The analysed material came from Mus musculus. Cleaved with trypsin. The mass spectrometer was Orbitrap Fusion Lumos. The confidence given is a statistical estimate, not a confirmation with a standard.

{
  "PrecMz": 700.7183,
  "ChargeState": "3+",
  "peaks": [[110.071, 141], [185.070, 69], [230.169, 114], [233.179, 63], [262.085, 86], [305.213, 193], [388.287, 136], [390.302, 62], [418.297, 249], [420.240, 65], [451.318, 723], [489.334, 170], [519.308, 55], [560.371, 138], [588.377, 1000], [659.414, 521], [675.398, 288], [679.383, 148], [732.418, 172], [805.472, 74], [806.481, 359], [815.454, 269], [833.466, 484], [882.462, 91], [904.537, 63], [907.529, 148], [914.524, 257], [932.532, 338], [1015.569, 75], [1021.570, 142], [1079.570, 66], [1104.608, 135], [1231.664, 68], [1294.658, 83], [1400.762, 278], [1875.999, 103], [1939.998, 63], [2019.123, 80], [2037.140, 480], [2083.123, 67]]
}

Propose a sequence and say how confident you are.
(tmtpro)-LAADGTVM(ox)NTFAHK(tmtpro)
Reliability: 99%

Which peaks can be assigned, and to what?
H immonium 110.071; internal M(ox)N 262.085; tag ion 305.213; a(1) 390.302; b(1) 418.297; y(1) 451.318; b(2) 489.334; b(3) 560.371; y(2) 588.377; y(3) 659.414; b(4) 675.398; precursor-64^3 679.383; b(5) 732.418; a(6) 805.472; y(4) 806.481; b(6)-18 815.454; b(6) 833.466; a(7) 904.537; y(5) 907.529; b(7)-18 914.524; b(7) 932.532; b(8)-64 1015.569; y(6) 1021.570; b(8) 1079.570; y(7)-64 1104.608; b(10) 1294.658